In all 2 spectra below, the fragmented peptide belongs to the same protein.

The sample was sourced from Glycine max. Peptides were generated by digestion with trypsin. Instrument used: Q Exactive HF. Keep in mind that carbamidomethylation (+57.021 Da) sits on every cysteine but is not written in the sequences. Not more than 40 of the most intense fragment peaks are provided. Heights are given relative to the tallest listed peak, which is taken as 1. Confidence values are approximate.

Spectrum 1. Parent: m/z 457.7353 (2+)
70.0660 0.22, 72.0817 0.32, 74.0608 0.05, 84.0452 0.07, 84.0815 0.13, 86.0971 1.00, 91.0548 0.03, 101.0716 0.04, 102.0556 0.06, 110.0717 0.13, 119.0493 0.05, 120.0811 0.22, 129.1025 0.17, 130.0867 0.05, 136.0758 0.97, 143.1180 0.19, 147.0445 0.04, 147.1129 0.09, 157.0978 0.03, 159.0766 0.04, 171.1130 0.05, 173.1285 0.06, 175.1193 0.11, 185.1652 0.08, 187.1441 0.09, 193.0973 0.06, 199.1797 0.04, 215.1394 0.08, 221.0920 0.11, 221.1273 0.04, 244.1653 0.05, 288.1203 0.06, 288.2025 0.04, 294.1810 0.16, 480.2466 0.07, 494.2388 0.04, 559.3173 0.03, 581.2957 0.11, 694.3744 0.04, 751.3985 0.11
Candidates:
1. YGLTGEFK (secure)
Fragment assignments: 74.0608 (immonium T); 84.0452 (immonium E-18); 84.0815 (immonium K-17); 86.0971 (immonium L/I); 102.0556 (immonium E); 120.0811 (immonium F); 129.1025 (y1-18); 130.0867 (y1-17); 136.0758 (immonium Y); 143.1180 (internal-GL-28); 147.1129 (y1); 159.0766 (internal-TG); 171.1130 (internal-GL); 187.1441 (internal-LT-28); 193.0973 (a2); 215.1394 (internal-LT); 221.0920 (b2); 288.1203 (internal-TGE); 294.1810 (y2); 480.2466 (y4); 581.2957 (y5); 694.3744 (y6); 751.3985 (y7)

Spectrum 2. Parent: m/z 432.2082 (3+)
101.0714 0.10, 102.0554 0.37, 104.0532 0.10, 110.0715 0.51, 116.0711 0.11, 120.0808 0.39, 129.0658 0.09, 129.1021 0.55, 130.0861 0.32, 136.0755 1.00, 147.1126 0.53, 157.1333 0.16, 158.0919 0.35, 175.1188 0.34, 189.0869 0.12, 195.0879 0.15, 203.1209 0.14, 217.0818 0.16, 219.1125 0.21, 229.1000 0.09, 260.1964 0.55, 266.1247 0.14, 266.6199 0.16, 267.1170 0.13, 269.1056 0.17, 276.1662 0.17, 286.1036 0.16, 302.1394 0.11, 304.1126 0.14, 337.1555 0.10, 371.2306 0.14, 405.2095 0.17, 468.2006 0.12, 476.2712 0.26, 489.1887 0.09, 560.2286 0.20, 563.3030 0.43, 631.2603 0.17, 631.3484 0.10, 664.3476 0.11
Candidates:
1. YMHGAATSSELK (secure)
Fragment assignments: 101.0714 (internal-GA-28); 102.0554 (immonium E); 104.0532 (immonium M); 110.0715 (immonium H); 129.0658 (internal-GA); 129.1021 (y1-18); 130.0861 (y1-17); 136.0755 (immonium Y); 147.1126 (y1); 189.0869 (internal-TS); 195.0879 (internal-HG); 217.0818 (internal-SE); 260.1964 (y2); 266.1247 (internal-HGA); 267.1170 (a2); 269.1056 (internal-MH); 286.1036 (internal-SSE-18); 304.1126 (internal-SSE); 371.2306 (y3-18); 476.2712 (y4); 489.1887 (b4); 560.2286 (b5); 563.3030 (y5); 631.2603 (b6); 664.3476 (y6)

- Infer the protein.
  Xylose isomerase (LOC100804624, I1MSU1).

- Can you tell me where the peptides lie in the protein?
  YMHGAATSSELK (194-205), YGLTGEFK (301-308).

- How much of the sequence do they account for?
  20 of 480 amino acid residues (4%).